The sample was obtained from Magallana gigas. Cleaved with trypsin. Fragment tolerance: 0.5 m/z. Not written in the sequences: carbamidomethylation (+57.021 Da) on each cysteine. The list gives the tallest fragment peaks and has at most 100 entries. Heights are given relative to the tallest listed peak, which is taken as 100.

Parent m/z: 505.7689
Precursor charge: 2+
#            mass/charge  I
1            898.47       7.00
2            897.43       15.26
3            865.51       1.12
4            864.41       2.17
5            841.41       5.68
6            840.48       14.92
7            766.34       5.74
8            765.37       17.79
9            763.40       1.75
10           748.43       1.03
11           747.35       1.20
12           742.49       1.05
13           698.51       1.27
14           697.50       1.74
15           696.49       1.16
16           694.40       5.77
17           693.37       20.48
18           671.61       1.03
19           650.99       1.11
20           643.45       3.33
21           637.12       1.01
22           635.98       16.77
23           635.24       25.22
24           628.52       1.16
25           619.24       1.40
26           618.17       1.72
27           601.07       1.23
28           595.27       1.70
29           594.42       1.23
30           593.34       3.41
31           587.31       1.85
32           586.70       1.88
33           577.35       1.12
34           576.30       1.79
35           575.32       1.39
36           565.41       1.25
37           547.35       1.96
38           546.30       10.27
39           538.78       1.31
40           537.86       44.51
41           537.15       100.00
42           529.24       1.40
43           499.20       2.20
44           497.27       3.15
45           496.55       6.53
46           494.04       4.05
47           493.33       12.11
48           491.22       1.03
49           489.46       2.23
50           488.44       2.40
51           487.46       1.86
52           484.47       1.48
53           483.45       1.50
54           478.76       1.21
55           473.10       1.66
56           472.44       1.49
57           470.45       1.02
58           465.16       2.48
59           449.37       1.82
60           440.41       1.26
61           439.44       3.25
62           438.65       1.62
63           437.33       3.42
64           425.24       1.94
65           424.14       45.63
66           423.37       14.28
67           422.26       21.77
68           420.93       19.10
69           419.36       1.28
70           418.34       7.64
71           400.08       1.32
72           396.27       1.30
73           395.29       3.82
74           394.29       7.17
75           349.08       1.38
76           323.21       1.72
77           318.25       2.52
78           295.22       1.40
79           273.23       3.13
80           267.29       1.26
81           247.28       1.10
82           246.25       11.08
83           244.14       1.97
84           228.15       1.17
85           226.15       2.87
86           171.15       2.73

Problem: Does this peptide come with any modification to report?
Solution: None.

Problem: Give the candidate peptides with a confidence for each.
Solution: IGFFQGDVK (0.99)

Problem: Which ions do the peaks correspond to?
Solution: 171.15 -> b2; 246.25 -> y2; 318.25 -> b3; 418.34 -> y4; 419.36 -> y4+i; 420.93 -> y7^2; 437.33 -> a4; 465.16 -> b4; 546.30 -> y5; 547.35 -> y5+i; 593.34 -> b5; 594.42 -> b5+i; 693.37 -> y6; 694.40 -> y6+i; 765.37 -> b7; 766.34 -> b7+i; 840.48 -> y7; 841.41 -> y7+i; 864.41 -> b8; 865.51 -> b8+i; 897.43 -> y8; 898.47 -> y8+i

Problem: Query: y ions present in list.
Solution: y2, y4, y5, y6, y7 and y8.

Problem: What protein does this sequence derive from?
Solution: Long-chain-fatty-acid--CoA ligase (CGI_10007209, K1PUL2), residues 433 to 441 (other genes whose proteins hold it: 9).

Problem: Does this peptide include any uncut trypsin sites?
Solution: None were missed.

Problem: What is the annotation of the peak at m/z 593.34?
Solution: mz=593.34; ion=b5; description=the first 5 residues (IGFFQ), charge 1+